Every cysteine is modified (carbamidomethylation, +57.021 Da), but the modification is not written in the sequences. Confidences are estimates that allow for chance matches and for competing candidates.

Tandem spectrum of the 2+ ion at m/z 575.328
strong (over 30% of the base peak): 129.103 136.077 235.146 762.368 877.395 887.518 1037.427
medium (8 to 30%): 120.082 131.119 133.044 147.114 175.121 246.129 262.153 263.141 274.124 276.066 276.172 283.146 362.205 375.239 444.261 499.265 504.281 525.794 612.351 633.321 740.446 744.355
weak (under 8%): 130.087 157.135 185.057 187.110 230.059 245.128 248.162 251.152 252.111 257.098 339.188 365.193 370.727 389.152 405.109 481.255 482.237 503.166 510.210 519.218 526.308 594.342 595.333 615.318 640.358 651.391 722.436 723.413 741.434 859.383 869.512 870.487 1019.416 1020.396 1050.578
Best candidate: VYFKIHNTK (confidence 99%)
Molecular formula: C55H84N14O13 | Share of listed intensity explained: 47% | Bonds covered: 8 of 8 | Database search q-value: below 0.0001 | Neutral mass: 1148.641 Da | Residues whose order the peaks leave open: none
Ions assigned: 120.082 [imm(F)], 129.103 [y1-H2O], 130.087 [y1-NH3], 136.077 [imm(Y)], 147.114 [y1], 235.146 [a2], 245.128 [b2-H2O], 248.162 [y2], 251.152 [internal IH], 252.111 [internal HN], 263.141 [b2], 276.172 [internal FK], 362.205 [y3], 365.193 [internal IHN], 370.727 [y6^2], 444.261 [y7^2], 481.255 [y4-H2O], 482.237 [y4-NH3], 499.265 [y4], 525.794 [y8^2], 594.342 [y5-H2O], 612.351 [y5], 651.391 [b5], 722.436 [y6-H2O], 723.413 [y6-NH3], 740.446 [y6], 869.512 [y7-H2O], 870.487 [y7-NH3], 887.518 [y7], 1050.578 [y8]
Likely also present: ICDEEELSR, charge 2, m/z 575.76; its peaks: 175.121 [y1], 262.153 [y2], 274.124 [b2], 375.239 [y3], 389.152 [b3], 504.281 [y4], 633.321 [y5], 762.368 [y6], 877.395 [y7], 1037.427 [y8]

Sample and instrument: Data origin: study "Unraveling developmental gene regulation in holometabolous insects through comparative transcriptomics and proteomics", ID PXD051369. Organism(s): Bombyx mori. Recorded for this sample: material: whole animal; time: egg, freshly laid (white); stage: egg. Digestion: trypsin. The fragmentation method was HCD, and the measurements were made on Orbitrap Exploris 480.